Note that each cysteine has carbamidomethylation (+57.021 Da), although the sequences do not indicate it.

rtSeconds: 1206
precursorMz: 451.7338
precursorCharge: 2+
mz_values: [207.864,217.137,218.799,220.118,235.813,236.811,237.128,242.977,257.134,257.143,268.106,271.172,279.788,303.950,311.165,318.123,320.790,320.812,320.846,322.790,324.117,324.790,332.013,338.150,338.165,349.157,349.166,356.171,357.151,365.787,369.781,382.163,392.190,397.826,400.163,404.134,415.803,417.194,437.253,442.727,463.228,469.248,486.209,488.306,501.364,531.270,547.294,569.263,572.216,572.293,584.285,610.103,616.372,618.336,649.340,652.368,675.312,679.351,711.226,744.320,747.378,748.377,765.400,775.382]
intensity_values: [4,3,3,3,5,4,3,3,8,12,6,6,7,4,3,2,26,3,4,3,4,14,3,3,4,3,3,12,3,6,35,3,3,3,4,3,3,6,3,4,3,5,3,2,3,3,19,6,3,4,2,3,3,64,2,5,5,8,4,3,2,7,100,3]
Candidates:
1. HFALMQR (prob. 95%)
PTMs: none
Elemental formula: C40H63N13O9S
Precursor error: -6.9 ppm
Source protein: Vitronectin (VTN, Q3ZBS7)
Protein's organism: Bos taurus
Marked peaks: 257.143 is a2; 338.165 is b3-H2O; 356.171 is b3; 417.194 is y3-NH3; 442.727 is parent-H2O(2+); 469.248 is b4; 547.294 is y4; 618.336 is y5; 748.377 is y6-NH3; 765.400 is y6

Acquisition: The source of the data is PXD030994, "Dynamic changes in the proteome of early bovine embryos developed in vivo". Sample from Bos taurus. Experimental condition: strain: Holstein (donor dams); material: pooled embryos; setting: developed in vivo; time: blastocyst. The protease here was trypsin. Mass spectrometer used: timsTOF Pro.